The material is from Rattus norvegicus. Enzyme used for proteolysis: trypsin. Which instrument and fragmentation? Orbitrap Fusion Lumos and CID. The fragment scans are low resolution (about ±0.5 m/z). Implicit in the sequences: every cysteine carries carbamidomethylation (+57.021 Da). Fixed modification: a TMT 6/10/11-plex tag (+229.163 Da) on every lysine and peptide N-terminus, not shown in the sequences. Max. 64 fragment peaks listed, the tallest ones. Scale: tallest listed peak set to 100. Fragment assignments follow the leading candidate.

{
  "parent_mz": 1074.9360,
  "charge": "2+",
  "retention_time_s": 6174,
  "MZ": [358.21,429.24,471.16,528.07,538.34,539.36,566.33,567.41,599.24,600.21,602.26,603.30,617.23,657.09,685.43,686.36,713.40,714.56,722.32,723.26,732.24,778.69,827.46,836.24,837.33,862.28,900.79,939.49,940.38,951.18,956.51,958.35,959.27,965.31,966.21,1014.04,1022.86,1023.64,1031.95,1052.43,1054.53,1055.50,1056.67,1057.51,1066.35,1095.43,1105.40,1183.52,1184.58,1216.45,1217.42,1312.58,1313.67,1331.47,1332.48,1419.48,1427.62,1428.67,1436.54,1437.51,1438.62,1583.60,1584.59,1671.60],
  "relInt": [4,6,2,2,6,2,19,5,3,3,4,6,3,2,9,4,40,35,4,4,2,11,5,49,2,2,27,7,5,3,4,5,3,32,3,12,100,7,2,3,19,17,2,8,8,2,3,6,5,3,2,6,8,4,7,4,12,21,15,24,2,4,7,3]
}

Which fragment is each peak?
* 722.32 = y(6)
* 1095.43 = y(9)
* 1436.54 = y(12)
* 1583.60 = y(13)
* 358.21 = b(1)
* 429.24 = b(2)
* 566.33 = b(3)
* 713.40 = b(4)
* 939.49 = b(6)
* 1054.53 = b(7)
* 1183.52 = b(8)
* 1312.58 = b(9)
* 1427.62 = b(10)
* 778.69 = b(11)^2
* 836.24 = b(12)^2
* 900.79 = b(13)^2
* 965.31 = b(14)^2
* 1022.86 = b(15)^2
* 1419.48 = y(12)-17
* 538.34 = a(3)
* 685.43 = a(4)
* 567.41 = b(3) isotope
* 940.38 = b(6) isotope
* 1184.58 = b(8) isotope

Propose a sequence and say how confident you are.
QAHFPEDEEDQDEEDS (99%)

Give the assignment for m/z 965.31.
m/z 965.31 is due to b(14)^2, that is, the first 14 residues (QAHFPEDEEDQDEE), charge 2+.

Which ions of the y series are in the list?
y6, y9, y12 and y13.

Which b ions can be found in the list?
b1, b2, b3, b4, b6, b7, b8, b9, b10, b11, b12, b13, b14 and b15.